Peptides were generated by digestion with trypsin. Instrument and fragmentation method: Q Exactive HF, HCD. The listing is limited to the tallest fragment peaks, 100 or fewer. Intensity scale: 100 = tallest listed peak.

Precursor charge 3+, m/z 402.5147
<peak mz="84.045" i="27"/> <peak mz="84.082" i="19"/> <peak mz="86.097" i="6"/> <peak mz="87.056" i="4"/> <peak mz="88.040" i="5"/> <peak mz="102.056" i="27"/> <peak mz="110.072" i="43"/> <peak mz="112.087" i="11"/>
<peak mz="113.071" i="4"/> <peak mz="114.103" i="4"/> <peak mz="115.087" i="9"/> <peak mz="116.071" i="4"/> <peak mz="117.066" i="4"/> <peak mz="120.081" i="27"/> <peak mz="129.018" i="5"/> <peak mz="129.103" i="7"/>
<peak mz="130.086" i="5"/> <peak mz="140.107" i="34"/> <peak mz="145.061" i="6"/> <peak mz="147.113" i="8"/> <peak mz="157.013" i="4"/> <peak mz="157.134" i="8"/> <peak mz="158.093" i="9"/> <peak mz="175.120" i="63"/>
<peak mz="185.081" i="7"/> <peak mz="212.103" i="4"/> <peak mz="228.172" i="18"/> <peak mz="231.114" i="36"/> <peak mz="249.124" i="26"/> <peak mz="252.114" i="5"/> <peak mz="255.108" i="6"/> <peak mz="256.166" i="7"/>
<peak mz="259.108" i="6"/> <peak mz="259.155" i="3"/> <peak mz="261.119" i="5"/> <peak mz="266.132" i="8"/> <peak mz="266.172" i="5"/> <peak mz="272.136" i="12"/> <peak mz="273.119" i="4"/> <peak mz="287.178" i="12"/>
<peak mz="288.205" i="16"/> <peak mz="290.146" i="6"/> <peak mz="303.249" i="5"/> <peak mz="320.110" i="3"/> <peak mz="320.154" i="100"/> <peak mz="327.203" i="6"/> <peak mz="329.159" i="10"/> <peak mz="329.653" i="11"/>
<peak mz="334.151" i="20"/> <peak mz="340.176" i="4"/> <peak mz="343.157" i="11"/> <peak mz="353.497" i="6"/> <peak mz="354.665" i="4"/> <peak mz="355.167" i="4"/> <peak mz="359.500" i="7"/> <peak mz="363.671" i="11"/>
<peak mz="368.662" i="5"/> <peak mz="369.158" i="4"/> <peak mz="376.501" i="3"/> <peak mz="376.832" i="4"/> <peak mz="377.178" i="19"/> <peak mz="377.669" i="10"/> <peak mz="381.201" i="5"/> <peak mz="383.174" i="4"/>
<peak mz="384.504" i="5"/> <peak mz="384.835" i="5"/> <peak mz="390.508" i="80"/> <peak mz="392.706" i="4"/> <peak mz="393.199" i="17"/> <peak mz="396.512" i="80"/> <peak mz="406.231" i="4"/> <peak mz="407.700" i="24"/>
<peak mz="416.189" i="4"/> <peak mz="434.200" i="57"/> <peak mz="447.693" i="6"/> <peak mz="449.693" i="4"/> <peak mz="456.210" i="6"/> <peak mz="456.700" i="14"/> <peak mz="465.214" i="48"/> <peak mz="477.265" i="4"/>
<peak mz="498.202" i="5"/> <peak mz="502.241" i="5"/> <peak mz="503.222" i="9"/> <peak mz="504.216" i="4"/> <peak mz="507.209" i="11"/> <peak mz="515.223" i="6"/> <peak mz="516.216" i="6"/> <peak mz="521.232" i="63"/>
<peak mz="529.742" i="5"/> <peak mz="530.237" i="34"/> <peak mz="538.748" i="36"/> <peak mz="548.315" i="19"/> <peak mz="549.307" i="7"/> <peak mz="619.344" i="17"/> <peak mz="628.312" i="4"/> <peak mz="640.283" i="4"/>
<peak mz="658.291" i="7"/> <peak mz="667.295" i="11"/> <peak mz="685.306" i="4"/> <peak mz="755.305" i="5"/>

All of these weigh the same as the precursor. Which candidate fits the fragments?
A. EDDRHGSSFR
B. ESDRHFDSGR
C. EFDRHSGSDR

Best fit: C

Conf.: secure, 99%
Matched peaks: 84.05 = immonium E-H2O, 88.04 = immonium D, 102.06 = a1, 110.07 = immonium H, 112.09 = immonium R-NH3, 117.07 = SG-CO internal, 120.08 = immonium F, 145.06 = SG internal, 158.09 = y1-NH3, 175.12 = y1, 249.12 = a2, 252.11 = y5-H2O++, 259.11 = b2-H2O, 261.12 = y5++, 272.14 = y2-H2O, 273.12 = y2-NH3, 290.15 = y2, 329.65 = y6++, 334.15 = b5-H2O++, 343.16 = b5++, 359.50 = y9+++, 377.18 = y3, 377.67 = b6-H2O++, 381.20 = RHS internal, 396.51 = prec-H2O+++, 407.70 = y7++, 416.19 = y4-H2O, 434.20 = y4, 449.69 = b8-H2O++, 456.21 = y8-H2O++, 456.70 = y8-NH3++, 465.21 = y8++, 503.22 = y5-H2O, 507.21 = b9-H2O++, 516.22 = b9++, 521.23 = y5, 529.74 = y9-H2O++, 530.24 = b4-H2O, 538.75 = y9++, 640.28 = y6-H2O, 658.29 = y6, 667.30 = b5-H2O, 685.31 = b5, 755.31 = b6-NH3